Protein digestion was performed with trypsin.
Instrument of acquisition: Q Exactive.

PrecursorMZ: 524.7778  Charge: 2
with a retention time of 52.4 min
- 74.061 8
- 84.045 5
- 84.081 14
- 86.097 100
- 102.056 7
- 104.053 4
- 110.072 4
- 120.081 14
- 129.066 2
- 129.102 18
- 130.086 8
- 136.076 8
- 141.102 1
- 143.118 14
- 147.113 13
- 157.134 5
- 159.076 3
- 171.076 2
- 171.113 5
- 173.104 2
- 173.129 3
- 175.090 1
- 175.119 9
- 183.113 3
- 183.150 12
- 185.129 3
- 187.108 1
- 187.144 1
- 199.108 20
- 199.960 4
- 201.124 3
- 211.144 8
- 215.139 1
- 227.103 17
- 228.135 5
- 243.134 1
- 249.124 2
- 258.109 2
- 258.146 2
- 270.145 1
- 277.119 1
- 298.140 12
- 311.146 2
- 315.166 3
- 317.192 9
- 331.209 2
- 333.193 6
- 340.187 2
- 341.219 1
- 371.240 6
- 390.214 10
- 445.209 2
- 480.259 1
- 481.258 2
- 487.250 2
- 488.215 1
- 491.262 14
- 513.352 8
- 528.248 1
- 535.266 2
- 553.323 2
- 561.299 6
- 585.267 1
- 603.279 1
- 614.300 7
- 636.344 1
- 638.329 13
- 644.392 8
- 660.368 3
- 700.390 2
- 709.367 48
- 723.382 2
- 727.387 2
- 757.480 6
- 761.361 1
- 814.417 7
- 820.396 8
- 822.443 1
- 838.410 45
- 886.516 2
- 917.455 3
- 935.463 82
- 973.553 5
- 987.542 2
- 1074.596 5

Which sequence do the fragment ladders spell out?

Precursor m/z 524.7778 at 2+ works out to 1047.541 Da neutral mass.

y ions in order from the C-terminus, measured from water plus a proton (19.018):
y1 147.113: +128.095 = K
y2 333.193: +186.080 = W
y3 390.214: +57.021 = G
y4 491.262: +101.048 = T
y5 638.329: +147.067 = F
y6 709.367: +71.038 = A
y7 838.410: +129.043 = E
y8 935.463: +97.053 = P
The gap from the last y ion to the whole peptide (MH+) is 113.09, which corresponds to L/I

The b ions, taken from the N-terminus, build up from a proton (1.007):
b2 211.144: +210.137 = a gap that could be L/I + P
b3 340.187: +129.043 = E

Spectrum assigned to LPEAFTGWK (calc. 1047.539 Da). These steps cannot tell L from I.

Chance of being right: 0.99
Annotated peaks: T immonium at 74.06; E-H2O immonium at 84.05; K-NH3 immonium at 84.08; L/I immonium at 86.10; E immonium at 102.06; F immonium at 120.08; y1-H2O at 129.10; y1-NH3 at 130.09; y1 at 147.11; internal TG at 159.08; a2 at 183.15; internal PE-CO at 199.11; b2 at 211.14; internal PE at 227.10; internal FT at 249.12; internal PEA at 298.14; y2 at 333.19; b3 at 340.19; y3 at 390.21; internal PEAF at 445.21; y4 at 491.26; internal PEAFTG at 603.28; y5 at 638.33; y6 at 709.37; y7-H2O at 820.40; y7 at 838.41; y8-H2O at 917.46; y8 at 935.46
Probable second peptide in the scan: AVINVTSEIMPLKR/3 at m/z 524.31, with b2 at 171.11; y1 at 175.12; y4 at 513.35; y5 at 644.39; y6 at 757.48; y7 at 886.52; y8 at 973.55; y9 at 1074.60